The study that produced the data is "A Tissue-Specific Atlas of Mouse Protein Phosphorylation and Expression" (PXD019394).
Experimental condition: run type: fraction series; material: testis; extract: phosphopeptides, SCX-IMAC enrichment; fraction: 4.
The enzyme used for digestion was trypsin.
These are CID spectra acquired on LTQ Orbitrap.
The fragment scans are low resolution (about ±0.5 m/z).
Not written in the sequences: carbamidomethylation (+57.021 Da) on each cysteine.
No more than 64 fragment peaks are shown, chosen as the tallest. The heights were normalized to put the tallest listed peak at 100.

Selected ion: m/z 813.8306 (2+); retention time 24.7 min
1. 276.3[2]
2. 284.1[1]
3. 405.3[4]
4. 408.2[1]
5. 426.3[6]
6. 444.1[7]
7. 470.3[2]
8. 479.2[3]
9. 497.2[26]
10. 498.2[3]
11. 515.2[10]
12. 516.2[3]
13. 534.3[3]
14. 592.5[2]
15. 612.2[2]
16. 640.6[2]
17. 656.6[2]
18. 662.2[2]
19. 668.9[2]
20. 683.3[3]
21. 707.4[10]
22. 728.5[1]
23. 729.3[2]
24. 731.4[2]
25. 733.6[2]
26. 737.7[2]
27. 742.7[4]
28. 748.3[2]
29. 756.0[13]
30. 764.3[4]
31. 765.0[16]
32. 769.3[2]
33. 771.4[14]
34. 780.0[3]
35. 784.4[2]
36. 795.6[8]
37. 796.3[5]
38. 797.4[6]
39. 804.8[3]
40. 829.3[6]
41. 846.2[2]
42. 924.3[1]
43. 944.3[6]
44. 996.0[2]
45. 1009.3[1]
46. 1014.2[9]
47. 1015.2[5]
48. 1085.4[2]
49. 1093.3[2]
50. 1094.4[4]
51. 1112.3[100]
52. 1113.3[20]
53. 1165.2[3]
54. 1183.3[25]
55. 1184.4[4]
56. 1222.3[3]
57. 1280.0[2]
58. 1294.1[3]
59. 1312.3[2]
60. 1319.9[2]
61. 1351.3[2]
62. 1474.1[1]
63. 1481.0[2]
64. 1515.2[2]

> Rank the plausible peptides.
AAATEAPADS(+79.97)GAEEEK (prob. 99%)

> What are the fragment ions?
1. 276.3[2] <none>
2. 284.1[1] <none>
3. 405.3[4] <y3>
4. 408.2[1] <none>
5. 426.3[6] <b5-H2O>
6. 444.1[7] <b5>
7. 470.3[2] <none>
8. 479.2[3] <none>
9. 497.2[26] <b6-H2O>
10. 498.2[3] <b6-H2O isotope>
11. 515.2[10] <b6>
12. 516.2[3] <none>
13. 534.3[3] <y4>
14. 592.5[2] <none>
15. 612.2[2] <b7>
16. 640.6[2] <none>
17. 656.6[2] <none>
18. 662.2[2] <y6>
19. 668.9[2] <none>
20. 683.3[3] <b8>
21. 707.4[10] <y13 2+>
22. 728.5[1] <none>
23. 729.3[2] <none>
24. 731.4[2] <none>
25. 733.6[2] <none>
26. 737.7[2] <none>
27. 742.7[4] <y14 2+>
28. 748.3[2] <none>
29. 756.0[13] <none>
30. 764.3[4] <none>
31. 765.0[16] <prec-H3PO4 2+>
32. 769.3[2] <none>
33. 771.4[14] <none>
34. 780.0[3] <none>
35. 784.4[2] <none>
36. 795.6[8] <none>
37. 796.3[5] <none>
38. 797.4[6] <none>
39. 804.8[3] <prec-H2O 2+>
40. 829.3[6] <y7>
41. 846.2[2] <y8-H3PO4>
42. 924.3[1] <b11-H3PO4>
43. 944.3[6] <y8>
44. 996.0[2] <none>
45. 1009.3[1] <none>
46. 1014.2[9] <y10-H3PO4>
47. 1015.2[5] <none>
48. 1085.4[2] <y11-H3PO4>
49. 1093.3[2] <b12>
50. 1094.4[4] <y10-H2O>
51. 1112.3[100] <y10>
52. 1113.3[20] <y10 isotope>
53. 1165.2[3] <y11-H2O>
54. 1183.3[25] <y11>
55. 1184.4[4] <y11 isotope>
56. 1222.3[3] <b13>
57. 1280.0[2] <none>
58. 1294.1[3] <none>
59. 1312.3[2] <none>
60. 1319.9[2] <none>
61. 1351.3[2] <b14>
62. 1474.1[1] <none>
63. 1481.0[2] <none>
64. 1515.2[2] <none>

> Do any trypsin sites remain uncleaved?
No.

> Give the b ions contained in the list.
b5, b6, b7, b8, b12, b13 and b14.

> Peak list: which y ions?
y3, y4, y6, y7, y8, y10, y11, y13 and y14.

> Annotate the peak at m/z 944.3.
That's y8 at m/z 944.3, in other words the last 8 residues (DSGAEEEK), charge 1+.